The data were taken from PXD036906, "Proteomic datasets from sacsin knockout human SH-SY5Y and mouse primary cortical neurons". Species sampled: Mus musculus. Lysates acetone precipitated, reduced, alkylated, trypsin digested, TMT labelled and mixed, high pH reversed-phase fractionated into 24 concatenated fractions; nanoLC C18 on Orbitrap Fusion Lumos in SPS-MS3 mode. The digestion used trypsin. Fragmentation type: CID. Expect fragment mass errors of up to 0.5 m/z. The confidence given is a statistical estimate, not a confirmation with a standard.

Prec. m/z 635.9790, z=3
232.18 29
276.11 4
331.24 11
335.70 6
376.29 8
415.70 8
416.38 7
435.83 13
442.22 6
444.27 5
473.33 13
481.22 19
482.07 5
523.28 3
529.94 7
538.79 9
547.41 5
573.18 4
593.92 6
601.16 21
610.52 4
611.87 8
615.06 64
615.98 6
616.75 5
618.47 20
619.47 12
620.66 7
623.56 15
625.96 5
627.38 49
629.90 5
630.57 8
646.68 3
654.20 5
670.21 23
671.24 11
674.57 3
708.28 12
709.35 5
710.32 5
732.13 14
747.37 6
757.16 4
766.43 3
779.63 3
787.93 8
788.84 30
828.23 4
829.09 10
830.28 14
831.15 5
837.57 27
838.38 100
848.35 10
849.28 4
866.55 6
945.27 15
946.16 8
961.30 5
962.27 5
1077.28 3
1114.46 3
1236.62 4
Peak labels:
232.18	y2+
331.24	y3+
415.70	y7++
473.33	y8++
481.22	b6++
538.79	b7++
601.16	b3+
618.47	b8++
670.21	y6+
671.24	y6+ M+1
732.13	b10++
788.84	b11++
829.09	b12-H2O++
830.28	y7+ or b5-H2O+
838.38	b12++
848.35	b5+
849.28	b5+ M+1
945.27	y8+
946.16	y8+ M+1
961.30	b6+
1236.62	b8+
Best candidate: (tmt)-ELESC(cam)IDC(cam)PELVGR
Conf.: firm, 99%
Monoisotopic mass: 1904.9175 Da
Mass error: -1.2 ppm
Bonds covered: 8 of 13
Source protein: Guanine nucleotide exchange factor DBS (Mcf2l, E9PXE2)
Protein positions: 670-683
Species: Mus musculus
Order taken from the database: E1-E3, S4-C5, P9-E10, G13-R14